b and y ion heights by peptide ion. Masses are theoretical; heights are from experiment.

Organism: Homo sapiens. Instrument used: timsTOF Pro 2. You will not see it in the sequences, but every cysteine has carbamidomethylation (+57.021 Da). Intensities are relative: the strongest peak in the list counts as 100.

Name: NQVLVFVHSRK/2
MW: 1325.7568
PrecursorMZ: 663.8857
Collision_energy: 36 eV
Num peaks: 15
243.109 80 b2+
342.177 26 b3+
390.246 30 y3+
455.261 42 b4+
527.305 44 y4+
554.330 7 b5+
626.373 96 y5+
701.398 42 b6+
773.442 100 y6+
872.510 44 y7+
937.525 44 b8+
985.594 51 y8+
1084.663 46 y9+
1180.659 34 b10+
1212.721 32 y10+

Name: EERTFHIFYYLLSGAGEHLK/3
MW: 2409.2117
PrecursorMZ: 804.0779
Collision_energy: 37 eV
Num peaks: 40
259.092 48 b2+
260.197 23 y2+
397.256 44 y3+
400.688 63 b6++
415.194 17 b3+
456.251 38 y9++
457.230 39 b7++
512.793 27 y10++
530.764 89 b8++
583.320 41 y5+
594.325 48 y11++
612.296 63 b9++
654.357 25 y6+
663.310 29 b5+
693.828 78 b10++
711.378 69 y7+
749.390 33 y13++
750.370 70 b11++
798.410 100 y8+
800.369 41 b6+
805.932 39 y14++
806.912 31 b12++
850.428 55 b13++
878.938 33 b14++
911.495 54 y9+
913.453 28 b7+
914.457 34 b15++
998.520 24 y17++
1007.489 37 b17++
1024.579 30 y10+
1060.521 20 b8+
1076.018 41 b18++
1132.560 28 b19++
1141.092 33 y19++
1187.642 23 y11+
1223.584 26 b9+
1350.705 10 y12+
1386.648 20 b10+
1497.774 7 y13+
1499.732 13 b11+

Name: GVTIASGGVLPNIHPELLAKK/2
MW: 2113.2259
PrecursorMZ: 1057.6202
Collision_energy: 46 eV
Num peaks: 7
371.229 66 b4+
742.409 50 b9+
798.508 12 y7+
855.493 51 b10+
1048.651 100 y9+
1259.747 62 y11+
1372.831 55 y12+

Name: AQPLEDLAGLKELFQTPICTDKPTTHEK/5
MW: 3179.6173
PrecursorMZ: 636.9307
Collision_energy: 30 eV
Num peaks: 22
276.155 38 y2+
297.156 46 b3+
356.685 32 y6++
478.246 25 y8++
514.262 41 y4+
528.770 30 y9++
539.282 26 b5+
608.785 25 y10++
633.340 34 b12++
654.309 31 b6+
665.327 42 y11++
712.362 3 y6+
713.853 100 y12++
763.417 31 b14++
764.377 85 y13++
767.393 11 b7+
828.406 29 y14++
840.457 19 y7+
901.941 39 y15++
958.483 32 y16++
1008.536 16 b10+
1056.532 14 y9+

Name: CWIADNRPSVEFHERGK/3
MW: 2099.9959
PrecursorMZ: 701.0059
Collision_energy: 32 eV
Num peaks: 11
347.117 85 b2+
460.201 57 b3+
626.337 48 y5+
646.265 53 b5+
728.376 68 y12++
773.405 74 y6+
785.890 73 y13++
821.408 70 y14++
871.391 94 b14++
877.950 100 y15++
1475.674 60 b12+

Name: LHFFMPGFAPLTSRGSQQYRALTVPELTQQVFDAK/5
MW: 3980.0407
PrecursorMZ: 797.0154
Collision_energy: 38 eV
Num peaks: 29
251.150 88 b2+
333.177 65 y3+
398.219 29 b3+
418.219 56 y7++
468.743 48 y8++
480.245 58 y4+
489.239 84 b8++
524.757 71 b9++
525.285 75 y9++
545.287 42 b4+
579.314 100 y5+
638.333 82 y11++
676.328 54 b5+
707.372 97 y6+
830.402 63 b7+
830.427 40 b15++
830.451 63 y15++
835.431 50 y7+
936.479 61 y8+
977.470 45 b8+
1048.507 33 b9+
1049.563 18 y9+
1178.605 39 y10+
1253.644 46 b22++
1268.169 29 y22++
1275.658 67 y11+
1353.702 51 b24++
1418.751 64 y25++
1466.750 46 b26++

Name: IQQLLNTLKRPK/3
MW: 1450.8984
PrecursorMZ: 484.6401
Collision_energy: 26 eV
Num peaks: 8
485.314 55 y8++
528.362 31 y4+
605.885 100 y10++
641.446 44 y5+
669.914 96 y11++
856.536 36 y7+
969.620 38 y8+
1082.704 14 y9+

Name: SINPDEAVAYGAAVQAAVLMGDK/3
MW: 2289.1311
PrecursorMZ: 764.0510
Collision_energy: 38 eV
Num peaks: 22
315.166 52 b3+
412.219 31 b4+
450.202 35 y4+
563.286 60 y5+
656.289 26 b6+
662.354 62 y6+
727.326 39 b7+
733.391 100 y7+
804.428 29 y8+
826.394 20 b8+
882.453 25 y18++
897.431 29 b9+
932.487 51 y9+
988.493 11 y20++
1031.555 23 y10+
1060.495 27 b10+
1102.593 19 y11+
1117.516 27 b11+
1173.630 21 y12+
1188.553 33 b12+
1230.651 9 y13+
1259.590 14 b13+

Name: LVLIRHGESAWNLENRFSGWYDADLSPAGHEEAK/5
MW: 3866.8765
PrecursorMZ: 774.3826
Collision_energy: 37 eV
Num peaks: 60
218.150 11 y2+
307.151 8 y5++
326.244 9 b3+
335.661 15 y6++
347.193 12 y3+
366.748 9 b6++
371.180 10 y7++
395.258 8 b7++
419.706 37 y8++
439.328 5 b4+
459.780 6 b8++
463.222 22 y9++
476.235 14 y4+
503.296 16 b9++
519.764 9 y10++
538.814 21 b10++
577.278 9 y11++
595.429 10 b5+
612.796 8 y12++
613.294 7 y5+
631.854 13 b11++
670.310 15 y13++
670.315 24 y6+
688.875 12 b12++
732.488 10 b6+
741.353 24 y7+
745.417 11 b13++
751.842 13 y14++
789.509 3 b7+
809.939 9 b14++
838.405 100 y8+
844.881 1 y15++
873.392 4 y16++
916.908 6 y17++
918.552 3 b8+
925.437 32 y9+
945.011 7 b16++
1005.584 4 b9+
1018.545 5 b17++
1038.521 6 y10+
1062.061 7 b18++
1076.621 7 b10+
1090.572 8 b19++
1153.548 13 y11+
1183.611 18 b20++
1190.035 11 y21++
1224.585 7 y12+
1246.578 7 y22++
1262.700 5 b11+
1265.143 6 b21++
1303.599 5 y23++
1322.656 7 b22++
1339.612 4 y13+
1358.175 6 b23++
1376.743 1 b12+
1396.639 4 y24++
1415.688 10 b24++
1472.230 4 b25++
1568.705 6 y28++
1618.870 5 b14+

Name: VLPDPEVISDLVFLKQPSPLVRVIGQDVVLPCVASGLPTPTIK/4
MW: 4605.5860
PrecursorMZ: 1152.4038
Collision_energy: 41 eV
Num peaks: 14
425.239 35 b4+
458.297 58 y4+
656.398 90 y6+
670.866 78 y13++
727.408 100 y14++
826.503 32 y8+
897.506 82 b16++
913.535 50 y9+
984.572 53 y10+
989.548 53 b18++
1083.641 28 y11+
1340.724 5 y13+
1527.865 81 b28++
1633.942 7 b30++

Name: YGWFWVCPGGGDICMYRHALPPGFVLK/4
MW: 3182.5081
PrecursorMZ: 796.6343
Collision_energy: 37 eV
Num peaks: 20
379.234 71 y7++
407.171 63 b3+
554.240 100 b4+
617.875 45 y11++
660.408 52 y6+
699.406 14 y12++
740.319 36 b5+
757.461 39 y7+
764.927 47 y13++
839.388 22 b6+
844.942 36 y14++
870.545 10 y8+
958.997 54 y16++
987.508 36 y17++
999.418 58 b7+
1016.019 48 y18++
1044.530 41 y19++
1078.641 10 y10+
1093.056 56 y20++
1173.071 69 y21++

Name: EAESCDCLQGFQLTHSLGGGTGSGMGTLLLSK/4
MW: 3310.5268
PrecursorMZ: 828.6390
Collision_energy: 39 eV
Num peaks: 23
347.229 63 y3+
417.162 76 b4+
460.268 64 y9++
460.313 54 y4+
503.784 23 y10++
573.397 61 y5+
674.445 24 y6+
692.219 90 b6+
731.466 100 y7+
836.938 38 y18++
852.250 33 b7+
862.507 69 y8+
919.528 67 y9+
1006.560 45 y10+
1063.582 49 y11+
1093.392 62 b9+
1110.078 35 y23++
1153.494 94 b22++
1164.629 20 y12+
1174.107 43 y24++
1197.010 69 b23++
1221.651 34 y13+
1297.482 58 b11+